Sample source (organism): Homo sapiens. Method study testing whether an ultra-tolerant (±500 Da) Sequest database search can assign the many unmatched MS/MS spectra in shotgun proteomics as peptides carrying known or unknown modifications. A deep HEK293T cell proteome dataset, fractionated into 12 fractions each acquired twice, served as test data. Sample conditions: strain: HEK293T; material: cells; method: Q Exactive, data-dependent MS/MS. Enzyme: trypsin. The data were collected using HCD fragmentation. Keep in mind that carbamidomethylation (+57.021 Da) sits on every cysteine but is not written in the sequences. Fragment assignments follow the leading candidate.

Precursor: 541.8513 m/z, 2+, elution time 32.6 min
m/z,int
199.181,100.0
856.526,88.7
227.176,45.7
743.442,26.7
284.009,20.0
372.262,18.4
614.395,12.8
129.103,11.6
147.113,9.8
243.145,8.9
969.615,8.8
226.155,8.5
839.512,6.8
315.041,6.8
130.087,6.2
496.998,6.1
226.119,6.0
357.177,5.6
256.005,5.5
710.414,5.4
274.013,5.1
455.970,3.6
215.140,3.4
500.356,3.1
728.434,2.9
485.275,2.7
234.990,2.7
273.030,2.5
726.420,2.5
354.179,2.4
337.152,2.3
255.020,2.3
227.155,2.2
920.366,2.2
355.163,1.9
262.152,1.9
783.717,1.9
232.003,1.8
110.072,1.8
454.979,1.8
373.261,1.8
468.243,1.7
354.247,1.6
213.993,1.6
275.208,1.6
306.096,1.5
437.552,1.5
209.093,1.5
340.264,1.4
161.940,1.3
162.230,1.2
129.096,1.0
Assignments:
147.113 y1 +K
275.208 y2 +K
372.262 y3 +P
500.356 y4 +K
614.395 y5 +N
743.442 y6 +E
856.526 y7 +I
969.615 y8 +I
227.176 b2 +II
340.264 b3 +I
129.103 y1-H2O
130.087 y1-NH3
726.420 y6-NH3
199.181 a2
226.155 internal KP
243.145 internal NK
357.177 internal IEN
485.275 internal IENK
Interpretation: IIIENKPKK, probability 99%
Modifications: none | Chemical formula: C50H91N13O13 | Calculated monoisotopic mass: 1081.6859 Da | Precursor error: +2.0 ppm | Matched intensity: 76% | Bonds covered: 8 of 8 | Protein match: DNA topoisomerase 2-alpha (TOP2A, P11388) | Order not fixed by the main ion series: none